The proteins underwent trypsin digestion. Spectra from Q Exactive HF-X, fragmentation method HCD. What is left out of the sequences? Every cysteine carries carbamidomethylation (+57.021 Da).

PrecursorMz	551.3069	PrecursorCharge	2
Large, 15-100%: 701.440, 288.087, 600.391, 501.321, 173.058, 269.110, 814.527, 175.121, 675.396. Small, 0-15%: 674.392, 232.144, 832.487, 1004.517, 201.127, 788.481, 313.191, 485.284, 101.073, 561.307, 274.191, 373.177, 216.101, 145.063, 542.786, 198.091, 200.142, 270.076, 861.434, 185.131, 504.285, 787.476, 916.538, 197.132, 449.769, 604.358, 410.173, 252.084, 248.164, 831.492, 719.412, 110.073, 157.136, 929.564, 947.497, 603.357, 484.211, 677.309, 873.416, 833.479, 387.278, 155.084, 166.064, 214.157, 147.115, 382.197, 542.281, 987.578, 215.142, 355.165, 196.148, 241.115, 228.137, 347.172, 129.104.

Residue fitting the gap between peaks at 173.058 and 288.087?
The step is 115.029; aspartate (D) has residue mass 115.027 and matches it.

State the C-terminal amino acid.
R, arginine.

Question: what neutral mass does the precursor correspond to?
Mass (neutral) 1100.599 Da, computed as (m/z − 1.00728) × 2.

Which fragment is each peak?
145.063 a2, 173.058 b2, 175.121 y1, 197.132 int IT-18, 200.142 int NI-28, 201.127 int TV, 215.142 int IT, 228.137 int NI, 270.076 b3-18, 274.191 y2, 288.087 b3, 387.278 y3, 484.211 b5-18, 485.284 y9-17(2+), 501.321 y4, 600.391 y5, 701.440 y6, 814.527 y7

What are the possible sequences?
DGDITVNIVR - 0.99

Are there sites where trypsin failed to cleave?
Count: 0.

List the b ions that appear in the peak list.
b2 and b3.

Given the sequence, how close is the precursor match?
Using the theoretical m/z of 551.2986, one obtains an error of +15.1 ppm.

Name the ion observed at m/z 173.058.
Ion: b2. m/z: 173.058. Corresponds to the first 2 residues (DG), charge 1+.